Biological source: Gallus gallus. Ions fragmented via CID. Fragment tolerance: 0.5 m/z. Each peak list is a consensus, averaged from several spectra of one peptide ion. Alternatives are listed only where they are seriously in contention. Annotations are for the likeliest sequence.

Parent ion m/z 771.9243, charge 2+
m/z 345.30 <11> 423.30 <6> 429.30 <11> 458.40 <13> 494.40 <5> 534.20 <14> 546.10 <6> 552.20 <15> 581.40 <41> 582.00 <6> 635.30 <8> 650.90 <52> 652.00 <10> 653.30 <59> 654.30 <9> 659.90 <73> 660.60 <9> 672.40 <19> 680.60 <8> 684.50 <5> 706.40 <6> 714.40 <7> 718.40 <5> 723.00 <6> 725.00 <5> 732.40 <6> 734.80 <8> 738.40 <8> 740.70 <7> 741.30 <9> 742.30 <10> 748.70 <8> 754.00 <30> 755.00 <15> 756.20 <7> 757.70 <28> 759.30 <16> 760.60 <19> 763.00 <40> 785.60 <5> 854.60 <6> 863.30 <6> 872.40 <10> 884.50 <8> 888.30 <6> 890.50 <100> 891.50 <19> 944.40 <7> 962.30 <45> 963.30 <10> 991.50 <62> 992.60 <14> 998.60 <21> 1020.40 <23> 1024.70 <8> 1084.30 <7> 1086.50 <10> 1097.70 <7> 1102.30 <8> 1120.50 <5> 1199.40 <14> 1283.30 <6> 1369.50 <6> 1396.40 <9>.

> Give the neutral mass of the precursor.
The expression (m/z − 1.00728) × 2 evaluates to 1541.834 Da.

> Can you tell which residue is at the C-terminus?
Lysine, K.

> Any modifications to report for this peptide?
Yes, this peptide carries cyclisation to pyroglutamate on E1.

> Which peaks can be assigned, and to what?
494.40 y4 | 581.40 y5 +S | 890.50 y8 +PLV | 991.50 y9 +T | 659.90 y12++ +PTE | 552.20 b5 | 653.30 b6 +T | 863.30 b8 +PL | 962.30 b9 +V | 872.40 y8-H2O | 650.90 y12-H2O++ | 534.20 b5-H2O | 635.30 b6-H2O | 732.40 b7-H2O | 944.40 b9-H2O | 763.00 precursor-H2O++ | 654.30 b6 iso1 | 891.50 y8 iso1 | 963.30 b9 iso1 | 992.60 y9 iso1

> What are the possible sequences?
1) E(pyro)LPTETPLVSAYLK, probability 99%

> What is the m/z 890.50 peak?
The peak at m/z 890.50 is y8: the last 8 residues (PLVSAYLK), charge 1+.

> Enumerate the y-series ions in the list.
y4, y5, y8, y9 and y12.

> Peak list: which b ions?
b5, b6, b8 and b9.

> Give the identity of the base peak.
At m/z 890.50 the ion is y8, which denotes the last 8 residues (PLVSAYLK), charge 1+.